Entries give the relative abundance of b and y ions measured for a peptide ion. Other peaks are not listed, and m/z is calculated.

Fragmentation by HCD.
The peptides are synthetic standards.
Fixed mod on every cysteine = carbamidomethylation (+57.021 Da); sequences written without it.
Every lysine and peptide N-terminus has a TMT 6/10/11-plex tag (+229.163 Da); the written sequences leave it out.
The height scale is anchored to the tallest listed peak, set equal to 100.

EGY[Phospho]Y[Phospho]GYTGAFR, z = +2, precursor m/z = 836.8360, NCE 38
175.119 100 y1
322.187 30 y2
359.213 61 b1
393.224 17 y3
416.234 19 b2
450.246 46 y4
551.294 26 y5
659.264 22 b3
714.357 14 y6
771.378 10 y7
902.294 12 b4
959.315 25 b5
1014.408 17 y8
1122.378 10 b6
1280.448 8 b8
1314.459 15 y10

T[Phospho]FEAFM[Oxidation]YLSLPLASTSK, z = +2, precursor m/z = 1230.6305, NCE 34
376.276 14 y1
411.184 20 b1
463.308 14 y2
558.253 3 b2
564.355 12 y3
651.387 21 y4
687.295 14 b3
722.425 15 y5
758.332 11 b4
835.509 3 y6
905.401 10 b5
932.561 100 y7
1045.646 16 y8
1052.436 3 b6
1132.677 29 y9
1215.500 3 b7
1245.762 13 y10
1328.583 3 b8
1408.825 11 y11
1555.860 2 y12
1702.929 2 y13
1773.966 2 y14

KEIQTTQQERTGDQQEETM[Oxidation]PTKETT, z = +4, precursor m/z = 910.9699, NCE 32
294.218 2 b1++
358.739 10 b2++
415.281 9 b3++
453.261 34 y6++
479.310 14 b4++
526.778 5 y7++
529.834 7 b5++
567.661 3 b10+++
577.302 2 y8++
580.358 7 b6++
644.387 5 b7++
658.693 60 b13+++
701.380 5 b14+++
707.414 10 y4
708.417 7 b8++
744.066 16 b15+++
772.938 5 b9++
787.080 38 b16+++
808.461 7 y5
830.094 53 b17+++
850.988 2 b10++
863.777 50 b18+++
905.514 100 y6
912.789 22 b19+++
987.536 10 b13++
1051.566 3 b14++
1052.550 7 y7
1115.595 5 b15++
1140.922 5 b23+++
1153.597 3 y8
1180.116 7 b16++
1244.638 9 b17++
1282.640 2 y9
1295.161 5 b18++
1368.679 3 b19++

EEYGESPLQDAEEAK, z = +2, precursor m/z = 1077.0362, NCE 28
359.213 28 b1
376.276 51 y1
447.313 62 y2
488.255 49 b2
576.355 28 y3
615.332 3 y9++
651.319 38 b3
658.848 3 y10++
705.398 13 y4
708.340 13 b4
776.435 100 y5
833.412 3 y13++
837.383 69 b5
891.462 28 y6
924.415 69 b6
1019.521 18 y7
1132.605 5 y8
1134.552 15 b8
1229.657 56 y9
1262.610 18 b9
1316.690 54 y10
1377.637 62 b10
1445.732 8 y11
1448.674 8 b11
1502.754 26 y12
1577.717 13 b12
1665.817 13 y13
1706.759 15 b13
1777.797 8 b14
1794.859 5 y14

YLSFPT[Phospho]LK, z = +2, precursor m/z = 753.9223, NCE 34
376.276 78 y1
393.234 96 b1
489.360 78 y2
506.318 86 b2
593.350 91 b3
740.418 100 b4
767.427 6 y4

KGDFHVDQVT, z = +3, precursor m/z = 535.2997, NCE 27
120.066 5 y1
219.134 8 y2
380.242 10 b3++
453.776 5 b4++
522.306 43 b5++
571.840 28 b6++
629.353 78 b7++
693.383 100 b8++
742.917 10 b9++